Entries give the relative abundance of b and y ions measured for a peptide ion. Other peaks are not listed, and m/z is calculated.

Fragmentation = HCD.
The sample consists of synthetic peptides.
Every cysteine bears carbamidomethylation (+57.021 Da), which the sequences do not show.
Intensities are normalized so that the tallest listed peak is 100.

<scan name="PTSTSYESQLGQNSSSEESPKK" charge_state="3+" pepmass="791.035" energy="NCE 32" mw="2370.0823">
<mz_array>1277.597 1092.517 978.474 372.261 891.442 766.325 981.416 199.108 459.293 804.410 1086.998 1390.681 637.283 1137.522 1279.580 639.302 1094.500 474.219 588.335 992.958 1220.575 803.389 853.357 147.113 387.187 717.378 695.844 286.140 867.911 546.762 949.442 489.741 1043.482 1605.771 1151.521 275.208 1393.623</mz_array>
<intensity_array>100 88 77 62 60 50 49 45 44 42 34 32 30 26 26 25 25 24 23 21 19 18 17 16 15 15 15 13 11 11 11 10 9 9 8 7 5</intensity_array>
<ann>"y12" "y10" "y9" "y3" "y8" "b7" "b9" "b2" "y4" "y7" "y20^2+" "y13" "b6" "y21^2+" "b12" "y12^2+" "b10" "b5" "y5" "y18^2+" "y11" "y15^2+" "b8" "y1" "b4" "y6" "y13^2+" "b3" "y16^2+" "y10^2+" "y17^2+" "y9^2+" "y19^2+" "y15" "b11" "y2" "b13"</ann>
</scan>

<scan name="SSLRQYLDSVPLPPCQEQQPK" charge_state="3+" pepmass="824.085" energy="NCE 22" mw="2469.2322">
<mz_array>612.806 507.737 1224.604 1014.467 1246.643 623.825 728.893 556.264 244.166 1456.779 575.299 1149.590 661.332 1111.520 1114.044 757.384 1148.591 1050.521 1321.657 917.415 777.420 525.764 372.224 1359.727 500.283 629.325 147.113</mz_array>
<intensity_array>100 61 57 44 40 37 18 10 7 6 5 5 4 4 3 3 2 2 2 2 2 2 2 1 1 1 1</intensity_array>
<ann>"y10^2+" "y8^2+" "y10" "y8" "b11" "b11^2+" "b13^2+" "y9^2+" "y2" "b13" "b10^2+" "b10" "y11^2+" "y9" "b19^2+" "y6" "y19^2+" "b9" "y11" "y7" "b14^2+" "b9^2+" "y3" "b12" "y4" "y5" "y1"</ann>
</scan>

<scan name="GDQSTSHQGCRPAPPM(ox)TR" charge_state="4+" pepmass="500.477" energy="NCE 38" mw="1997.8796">
<mz_array>579.779 643.808 173.056 175.119 475.228 520.255 617.308 755.854 712.338 504.238 785.397 566.931 309.157 806.378 423.202 276.167 526.236 537.921 471.253 212.105</mz_array>
<intensity_array>100 81 76 58 57 49 43 39 34 29 22 21 20 18 18 15 14 13 12 12</intensity_array>
<ann>"y10^2+" "y11^2+" "b2" "y1" "y12^3+" "y4" "y5" "y13^2+" "y12^2+" "y13^3+" "y7" "y15^3+" "y5^2+" "y14^2+" "y3" "y2" "b15^3+" "y14^3+" "y8^2+" "y3^2+"</ann>
</scan>

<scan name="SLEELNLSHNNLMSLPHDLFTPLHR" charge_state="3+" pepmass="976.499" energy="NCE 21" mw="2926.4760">
<mz_array>616.830 1232.653 1065.039 1022.991 1023.511 1079.533 1695.837 522.315 883.515 175.119 1021.523 965.478 791.880 1203.592 682.844 952.994 1153.068 716.888 1121.581 673.372 782.409 1251.596 201.123 799.420 848.422 770.431 1364.680 1364.187 626.302 623.362 748.364</mz_array>
<intensity_array>100 40 36 24 23 21 20 19 19 17 17 16 14 14 14 13 12 12 12 12 11 10 10 10 9 9 9 8 8 7 7</intensity_array>
<ann>"y10^2+" "y10" "y18^2+" "b18^2+" "b9" "b19^2+" "b15" "y4" "y7" "y1" "y17^2+" "b17^2+" "b14^2+" "b21^2+" "b12^2+" "y16^2+" "b20^2+" "y12^2+" "y19^2+" "y11^2+" "y13^2+" "b11" "b2" "b7" "b15^2+" "y6" "b12" "y23^2+" "b11^2+" "y5" "b13^2+"</ann>
</scan>

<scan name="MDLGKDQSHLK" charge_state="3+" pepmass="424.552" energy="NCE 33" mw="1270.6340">
<mz_array>456.749 727.373 147.113 513.291 570.804 912.490 247.075 260.197 428.238 612.346 484.288 397.256 855.468 364.190 360.159 563.271 660.302 875.393</mz_array>
<intensity_array>100 80 59 56 51 47 45 43 29 24 23 19 12 4 2 2 1 1</intensity_array>
<ann>"y8^2+" "y6" "y1" "y9^2+" "y10^2+" "y8" "b2" "y2" "y7^2+" "y5" "y4" "y3" "y7" "y6^2+" "b3" "b10^2+" "b6" "b8"</ann>
</scan>

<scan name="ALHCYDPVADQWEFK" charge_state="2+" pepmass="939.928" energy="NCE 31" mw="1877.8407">
<mz_array>322.187 1119.547 760.308 294.181 923.426 1397.637 1557.668 482.218 737.362 609.303 847.867 1234.574 147.113 852.389 1270.552</mz_array>
<intensity_array>100 81 53 51 29 25 24 23 21 18 18 16 15 11 11</intensity_array>
<ann>"b3" "y9" "b6" "y2" "y7" "y11" "y12" "b4" "y5" "y4" "y13^2+" "y10" "y1" "y6" "b11"</ann>
</scan>

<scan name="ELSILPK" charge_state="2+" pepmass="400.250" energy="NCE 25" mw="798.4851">
<mz_array>244.166 357.250 557.366 147.113 470.334 279.186 243.134 670.450 335.729 443.250 235.670 330.166</mz_array>
<intensity_array>100 86 66 13 12 8 6 3 2 1 1 1</intensity_array>
<ann>"y2" "y3" "y5" "y1" "y4" "y5^2+" "b2" "y6" "y6^2+" "b4" "y4^2+" "b3"</ann>
</scan>

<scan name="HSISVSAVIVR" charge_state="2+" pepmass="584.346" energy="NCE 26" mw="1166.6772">
<mz_array>943.594 1030.625 225.098 830.509 644.409 338.182 743.477 175.119 524.283 425.214 557.377 781.420 486.340 894.504 993.573 387.271 611.315 274.187 682.352</mz_array>
<intensity_array>100 83 81 75 32 25 15 9 8 7 7 5 4 3 3 3 3 2 2</intensity_array>
<ann>"y9" "y10" "b2" "y8" "y6" "b3" "y7" "y1" "b5" "b4" "y5" "b8" "y4" "b9" "b10" "y3" "b6" "y2" "b7"</ann>
</scan>

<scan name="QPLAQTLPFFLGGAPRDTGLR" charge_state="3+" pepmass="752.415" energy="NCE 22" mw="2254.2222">
<mz_array>752.407 752.430 859.473 808.949 923.502 717.400 410.240 446.272 959.021 1015.563 500.270 556.812 339.203 905.486 703.881 175.119 226.119 538.298</mz_array>
<intensity_array>100 100 24 11 10 9 4 3 2 2 2 2 1 1 1 1 1 1</intensity_array>
<ann>"y14^2+" "b7" "y16^2+" "y15^2+" "y17^2+" "y6" "b4" "y4" "y18^2+" "y19^2+" "y10^2+" "y11^2+" "b3" "b17^2+" "y13^2+" "y1" "b2" "b5"</ann>
</scan>

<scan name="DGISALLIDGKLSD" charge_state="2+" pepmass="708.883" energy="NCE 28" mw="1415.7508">
<mz_array>747.388 860.472 634.304 557.293 221.077 1131.626 973.556 670.377 519.277 444.209 286.140 1196.688 373.172 1044.594 783.461 134.045 1083.604 462.256 334.161 173.056 898.488 542.306 487.282 598.848</mz_array>
<intensity_array>100 89 77 66 54 48 47 47 45 39 38 22 21 20 14 9 8 8 7 5 4 2 2 1</intensity_array>
<ann>"y7" "y8" "y6" "b6" "y2" "y11" "y9" "b7" "y5" "b5" "b3" "b12" "b4" "y10" "b8" "y1" "b11" "y4" "y3" "b2" "b9" "b11^2+" "y9^2+" "b12^2+"</ann>
</scan>

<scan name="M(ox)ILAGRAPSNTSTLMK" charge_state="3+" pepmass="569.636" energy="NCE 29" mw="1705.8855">
<mz_array>723.890 667.348 147.113 631.830 261.127 658.835 780.432 374.211 715.377 278.153 564.795 457.250 978.492 603.319 608.311</mz_array>
<intensity_array>100 52 26 20 15 13 12 9 8 6 4 4 4 3 3</intensity_array>
<ann>"y14^2+" "y13^2+" "y1" "y12^2+" "b2" "b13^2+" "y15^2+" "b3" "b14^2+" "y2" "b11^2+" "b9^2+" "y9" "y11^2+" "b12^2+"</ann>
</scan>

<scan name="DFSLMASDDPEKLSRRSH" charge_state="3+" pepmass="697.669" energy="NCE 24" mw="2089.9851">
<mz_array>814.894 156.077 749.374 914.952 713.855 555.311 555.312 871.436 350.135 263.103 670.339 463.219 612.826</mz_array>
<intensity_array>100 78 75 47 34 26 26 23 20 18 16 11 8</intensity_array>
<ann>"y14^2+" "y1" "y13^2+" "y16^2+" "y12^2+" "y4" "y9^2+" "y15^2+" "b3" "b2" "y11^2+" "b4" "y10^2+"</ann>
</scan>